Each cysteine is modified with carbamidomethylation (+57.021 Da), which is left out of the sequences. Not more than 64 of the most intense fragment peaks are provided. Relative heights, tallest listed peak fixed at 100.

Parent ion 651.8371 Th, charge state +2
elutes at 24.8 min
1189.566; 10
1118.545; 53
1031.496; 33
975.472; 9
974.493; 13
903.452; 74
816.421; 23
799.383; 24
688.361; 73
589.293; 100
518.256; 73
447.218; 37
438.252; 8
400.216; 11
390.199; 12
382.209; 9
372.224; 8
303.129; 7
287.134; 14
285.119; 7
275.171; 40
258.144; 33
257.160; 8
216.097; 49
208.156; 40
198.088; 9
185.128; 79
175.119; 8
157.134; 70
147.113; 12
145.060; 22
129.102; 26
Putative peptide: LASGASQVAAGDQK
Confidence: 99%
Next best: nothing close
Molecular formula: C53H91N17O21
Error: +1.6 ppm
Cleavages seen: 12 of 13
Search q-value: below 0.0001
Organism: Amycolatopsis mediterranei
Fragment annotation:
1189.566; 10 y13
1118.545; 53 y12
1031.496; 33 ?
975.472; 9 ?
974.493; 13 y10
903.452; 74 y9
816.421; 23 y8
799.383; 24 ?
688.361; 73 y7
589.293; 100 y6
518.256; 73 y5
447.218; 37 y4
438.252; 8 ?
400.216; 11 b5
390.199; 12 y3
382.209; 9 b5-18
372.224; 8 a5
303.129; 7 int. SGAS
287.134; 14 int. ASQ
285.119; 7 ?
275.171; 40 y2
258.144; 33 y2-17
257.160; 8 y2-18
216.097; 49 int. SQ
208.156; 40 ?
198.088; 9 int. SQ-18
185.128; 79 b2
175.119; 8 ?
157.134; 70 a2
147.113; 12 y1
145.060; 22 int. SG
129.102; 26 y1-18

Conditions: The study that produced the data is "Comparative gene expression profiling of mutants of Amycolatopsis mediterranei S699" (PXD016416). The sample comes from Amycolatopsis mediterranei S699. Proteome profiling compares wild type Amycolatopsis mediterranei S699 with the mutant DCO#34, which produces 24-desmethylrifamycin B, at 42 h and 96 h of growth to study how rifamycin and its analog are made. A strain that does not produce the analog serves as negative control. The sample: material: cells. Digest: trypsin. The instrument used was Q Exactive.